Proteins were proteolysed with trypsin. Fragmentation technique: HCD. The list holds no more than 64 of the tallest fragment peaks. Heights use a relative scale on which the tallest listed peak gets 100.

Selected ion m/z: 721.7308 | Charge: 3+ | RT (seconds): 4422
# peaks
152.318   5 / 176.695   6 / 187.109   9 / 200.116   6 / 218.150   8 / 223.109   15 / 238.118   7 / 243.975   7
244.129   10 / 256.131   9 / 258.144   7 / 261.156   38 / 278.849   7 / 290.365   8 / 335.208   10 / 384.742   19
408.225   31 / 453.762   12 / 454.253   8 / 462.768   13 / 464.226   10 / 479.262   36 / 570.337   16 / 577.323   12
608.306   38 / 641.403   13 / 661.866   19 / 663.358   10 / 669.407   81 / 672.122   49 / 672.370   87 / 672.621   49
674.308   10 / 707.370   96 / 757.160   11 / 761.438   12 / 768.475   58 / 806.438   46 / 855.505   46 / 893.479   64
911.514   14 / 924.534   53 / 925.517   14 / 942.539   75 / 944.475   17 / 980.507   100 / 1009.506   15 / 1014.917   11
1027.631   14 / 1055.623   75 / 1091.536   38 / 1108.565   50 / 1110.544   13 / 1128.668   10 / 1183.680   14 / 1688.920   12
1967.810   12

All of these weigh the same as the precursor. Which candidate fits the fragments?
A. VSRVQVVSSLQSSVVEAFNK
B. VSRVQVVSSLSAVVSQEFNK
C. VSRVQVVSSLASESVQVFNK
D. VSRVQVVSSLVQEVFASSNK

Answer: A, VSRVQVVSSLQSSVVEAFNK. b and y ions matched: 19 for A, 12 for B, 12 for C and 12 for D.

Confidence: high, 99%
Peak labels:
261.16	y2
408.23	y3
479.26	y4
608.31	y5
707.37	y6
806.44	y7
893.48	y8
980.51	y9
1108.57	y10
187.11	b2
570.34	b5
669.41	b6
335.21	b6++
768.48	b7
384.74	b7++
855.51	b8
942.54	b9
1055.62	b10
1183.68	b11
244.13	y2-NH3
1091.54	y10-NH3
924.53	b9-H2O
925.52	b9-NH3
462.77	b9-H2O++
1027.63	a10